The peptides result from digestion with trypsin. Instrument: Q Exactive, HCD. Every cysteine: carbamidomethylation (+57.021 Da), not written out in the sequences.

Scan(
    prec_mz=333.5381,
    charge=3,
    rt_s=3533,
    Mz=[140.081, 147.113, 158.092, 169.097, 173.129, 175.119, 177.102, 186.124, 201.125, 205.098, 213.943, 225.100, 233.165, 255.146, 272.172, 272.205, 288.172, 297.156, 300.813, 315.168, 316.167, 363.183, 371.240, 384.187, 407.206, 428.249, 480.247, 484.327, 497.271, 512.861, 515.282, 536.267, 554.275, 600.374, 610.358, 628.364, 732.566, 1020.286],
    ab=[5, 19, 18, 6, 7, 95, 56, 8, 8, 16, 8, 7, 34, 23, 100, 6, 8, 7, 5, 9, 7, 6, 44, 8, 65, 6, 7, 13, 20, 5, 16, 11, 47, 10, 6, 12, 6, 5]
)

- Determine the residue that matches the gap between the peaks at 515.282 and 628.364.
  That is a gap of 113.082, so it matches leucine or isoleucine (L/I) (residue mass 113.084).

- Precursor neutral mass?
  Multiplying (m/z − 1.00728) by 3 gives a neutral mass of 997.592 Da.

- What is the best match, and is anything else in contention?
  KGELSIVPR
Conf.: 99%

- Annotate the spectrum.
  {"272.172": "y(2)", "175.119": "y(1)", "371.240": "y(3)", "255.146": "y(2)-NH3", "497.271": "b(5)-H2O", "158.092": "y(1)-NH3", "515.282": "b(5)", "484.327": "y(4)", "628.364": "b(6)", "600.374": "a(6)", "315.168": "b(3)", "186.124": "b(2)", "201.125": "internal-LS", "297.156": "b(3)-H2O", "173.129": "internal-LS-CO", "610.358": "b(6)-H2O", "428.249": "b(4)", "169.097": "b(2)-NH3"}

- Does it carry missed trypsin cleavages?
  1 found, after K1.

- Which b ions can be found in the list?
  b2, b3, b4, b5 and b6.